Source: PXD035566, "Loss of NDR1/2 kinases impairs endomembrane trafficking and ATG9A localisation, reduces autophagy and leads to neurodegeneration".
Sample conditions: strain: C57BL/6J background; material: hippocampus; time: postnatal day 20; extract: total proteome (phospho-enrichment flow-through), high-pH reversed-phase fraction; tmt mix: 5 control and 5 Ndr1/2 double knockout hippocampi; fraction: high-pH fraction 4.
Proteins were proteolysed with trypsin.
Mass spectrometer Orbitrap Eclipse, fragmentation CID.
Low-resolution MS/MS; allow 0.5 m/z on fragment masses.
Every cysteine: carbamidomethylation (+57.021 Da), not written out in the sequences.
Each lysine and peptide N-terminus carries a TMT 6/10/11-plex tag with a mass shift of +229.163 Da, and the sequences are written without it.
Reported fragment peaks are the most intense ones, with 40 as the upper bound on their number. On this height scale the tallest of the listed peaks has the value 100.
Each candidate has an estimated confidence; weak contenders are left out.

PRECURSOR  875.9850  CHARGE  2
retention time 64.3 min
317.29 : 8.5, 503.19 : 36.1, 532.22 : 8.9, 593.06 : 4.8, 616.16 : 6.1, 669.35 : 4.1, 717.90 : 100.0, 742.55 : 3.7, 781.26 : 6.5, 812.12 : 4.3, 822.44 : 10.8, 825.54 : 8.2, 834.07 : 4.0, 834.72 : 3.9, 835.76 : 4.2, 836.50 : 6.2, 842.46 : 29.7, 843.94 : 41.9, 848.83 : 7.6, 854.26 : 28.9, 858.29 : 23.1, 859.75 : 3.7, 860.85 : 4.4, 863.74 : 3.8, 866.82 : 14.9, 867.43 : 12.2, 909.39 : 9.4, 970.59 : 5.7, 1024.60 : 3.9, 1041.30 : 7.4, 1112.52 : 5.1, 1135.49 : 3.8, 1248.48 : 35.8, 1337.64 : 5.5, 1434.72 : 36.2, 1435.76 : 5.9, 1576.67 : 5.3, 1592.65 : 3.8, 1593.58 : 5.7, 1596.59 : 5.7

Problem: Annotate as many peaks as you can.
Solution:
ion	m/z
y4	503.19
y5	616.16
y7	842.46
y8	970.59
y9	1041.30
y10	1112.52
y12	1337.64
y12++	669.35
y13	1434.72
y13++	717.90
b1	317.29
b6	781.26
b7	909.39
b9	1135.49
b10	1248.48
b13	1576.67
y7-NH3	825.54
y9-NH3	1024.60
precursor-H2O++	866.82
y13 M+1	1435.76

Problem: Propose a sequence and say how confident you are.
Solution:
1. SPPQAAQPELSLQR 99%